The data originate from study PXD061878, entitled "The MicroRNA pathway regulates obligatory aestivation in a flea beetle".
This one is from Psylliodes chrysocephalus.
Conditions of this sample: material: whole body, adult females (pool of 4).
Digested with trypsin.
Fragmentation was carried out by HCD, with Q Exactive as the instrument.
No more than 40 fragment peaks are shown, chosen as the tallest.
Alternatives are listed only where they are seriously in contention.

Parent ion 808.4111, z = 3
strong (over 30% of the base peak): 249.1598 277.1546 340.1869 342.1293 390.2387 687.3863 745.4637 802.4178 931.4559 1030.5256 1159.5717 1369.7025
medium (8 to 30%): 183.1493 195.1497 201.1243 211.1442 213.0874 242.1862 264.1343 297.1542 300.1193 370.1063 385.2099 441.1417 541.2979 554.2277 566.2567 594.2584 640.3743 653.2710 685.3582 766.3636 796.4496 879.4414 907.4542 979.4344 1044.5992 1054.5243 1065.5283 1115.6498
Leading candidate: LYLAPDSFFPIEVEDPAQMLK
Posterior probability: 90%
Chemical formula: C114H171N23O33S; Calculated mass: 2422.2130 Da; Precursor error: -0.6 ppm; Share of listed intensity explained: 65%; Bond coverage: 9 of 20; Organism: Psylliodes chrysocephalus
Identified fragments:
y6	687.3863
b2	277.1546
a2	249.1598
y8	931.4559
y12	1369.7025
y7	802.4178
y10	1159.5717
internal EDP	342.1293
y9	1030.5256
b3	390.2387
internal PIE	340.1869
internal PI-28	183.1493
b9	1054.5243
internal PI	211.1442
internal PDS	300.1193
internal PD	213.0874
b8	907.4542
y12(2+)	685.3582
internal PDSFF	594.2584
y19-17(2+)	1065.5283
y2-18	242.1862
internal PAQ	297.1542